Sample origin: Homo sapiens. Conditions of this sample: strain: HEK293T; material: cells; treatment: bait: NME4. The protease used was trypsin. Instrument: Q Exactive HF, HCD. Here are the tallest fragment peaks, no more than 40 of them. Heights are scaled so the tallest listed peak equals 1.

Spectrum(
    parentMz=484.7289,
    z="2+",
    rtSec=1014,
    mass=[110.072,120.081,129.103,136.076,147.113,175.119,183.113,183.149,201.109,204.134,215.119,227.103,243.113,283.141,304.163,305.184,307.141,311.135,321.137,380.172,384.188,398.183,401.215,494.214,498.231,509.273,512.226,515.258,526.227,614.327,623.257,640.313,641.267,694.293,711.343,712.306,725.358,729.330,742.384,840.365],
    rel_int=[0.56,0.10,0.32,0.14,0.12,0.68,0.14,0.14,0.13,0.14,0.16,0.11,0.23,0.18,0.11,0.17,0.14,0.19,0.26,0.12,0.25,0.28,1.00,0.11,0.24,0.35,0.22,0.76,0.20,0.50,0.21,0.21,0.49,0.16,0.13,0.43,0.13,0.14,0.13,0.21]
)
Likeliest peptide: EGAAMGFTGK
Probability correct: 90%
Alternatives: nothing close
Modified residues: none
Elemental formula: C41H65N11O14S
Mass error: -0.1 ppm
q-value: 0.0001
Taxon: Homo sapiens
Order not fixed by the main ion series: E1-A3, G6-F7
Peak labels: imm(F) = 120.081, y1-H2O = 129.103, y1 = 147.113, y2 = 204.134, y3 = 305.184, b4-H2O = 311.135, y5 = 509.273, y6 = 640.313, y7 = 711.343